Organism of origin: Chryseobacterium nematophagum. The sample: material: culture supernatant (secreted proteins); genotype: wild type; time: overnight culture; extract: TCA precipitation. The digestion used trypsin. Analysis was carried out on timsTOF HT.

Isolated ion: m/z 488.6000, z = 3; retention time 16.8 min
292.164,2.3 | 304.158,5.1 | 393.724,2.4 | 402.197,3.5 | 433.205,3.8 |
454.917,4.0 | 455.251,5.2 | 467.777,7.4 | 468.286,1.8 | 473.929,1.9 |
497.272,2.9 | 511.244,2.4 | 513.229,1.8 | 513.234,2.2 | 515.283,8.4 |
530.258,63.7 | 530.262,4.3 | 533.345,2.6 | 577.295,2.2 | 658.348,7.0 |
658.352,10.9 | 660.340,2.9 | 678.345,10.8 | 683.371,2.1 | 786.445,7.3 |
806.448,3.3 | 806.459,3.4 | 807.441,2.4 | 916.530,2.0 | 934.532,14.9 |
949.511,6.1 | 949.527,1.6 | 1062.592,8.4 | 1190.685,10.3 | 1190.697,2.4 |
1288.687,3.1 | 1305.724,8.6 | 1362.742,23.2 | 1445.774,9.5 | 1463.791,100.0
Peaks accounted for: p at 1463.79 | y4 at 530.26 | y11 at 1362.74 | b8 at 934.53 | y5 at 658.35 | b6 at 678.35 | y9 at 1190.69 | y10 at 1305.72 | y8 at 1062.59 | b5 at 515.28 | b8^2 at 467.78 | y6 at 786.45 | y7 at 949.51 | y11^3 M+1 at 455.25 | y2 at 304.16 | y11^3 at 454.92 | y3 at 433.21 | b4 at 402.20 | b7 at 806.45 | y10-NH3 at 1288.69 | b6-H2O at 660.34 | b5-H2O at 497.27 | int(KLYK) at 533.35 | y6^2 at 393.72 | int(YK) at 292.16 | b8-H2O at 916.53 | y4-NH3 at 513.23
Ranked matches:
  TGDKLYKKPEER (high)
Modifications: none | Elemental formula: C64H106N18O21 | Matched intensity: 88% | Neutral mass: 1462.778 Da | Residues the ladder does not order: E11-R12